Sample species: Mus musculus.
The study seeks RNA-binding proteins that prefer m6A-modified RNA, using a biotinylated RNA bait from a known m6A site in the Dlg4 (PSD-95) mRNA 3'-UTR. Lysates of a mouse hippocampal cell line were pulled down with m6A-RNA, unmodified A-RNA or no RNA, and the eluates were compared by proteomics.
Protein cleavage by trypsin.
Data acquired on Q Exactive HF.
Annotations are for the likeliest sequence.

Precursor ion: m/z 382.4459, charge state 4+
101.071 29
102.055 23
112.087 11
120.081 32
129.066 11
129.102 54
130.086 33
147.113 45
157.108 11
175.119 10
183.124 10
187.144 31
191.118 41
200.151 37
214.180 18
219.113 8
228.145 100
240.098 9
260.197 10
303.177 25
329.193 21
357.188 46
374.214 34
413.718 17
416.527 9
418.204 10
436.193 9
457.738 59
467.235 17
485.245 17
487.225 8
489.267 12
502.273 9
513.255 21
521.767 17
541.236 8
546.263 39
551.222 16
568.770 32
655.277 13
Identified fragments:
147.113 → y1+
260.197 → y2+
489.267 → y4+
457.738 → y8++
521.767 → y9++
228.145 → b2+
357.188 → b3+
485.245 → b4+
413.718 → b7++
129.102 → y1-H2O+
130.086 → y1-NH3+
513.255 → y9-NH3++
467.235 → b4-H2O+
200.151 → a2+
329.193 → a3+
101.071 → Q immonium
102.055 → E immonium
112.087 → R-NH3 immonium
Plausible peptides:
#1 RAEQQGRPDDNLK (0.99)
Molecular formula: C61H103N23O23
Mass error: -3.4 ppm
Share of listed intensity explained: 59%
Bond coverage: 8 of 12
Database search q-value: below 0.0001
Protein: Adenylate kinase isoenzyme 5 (Ak5, Q920P5)
Location: 257-269
Neutral mass: 1525.754 Da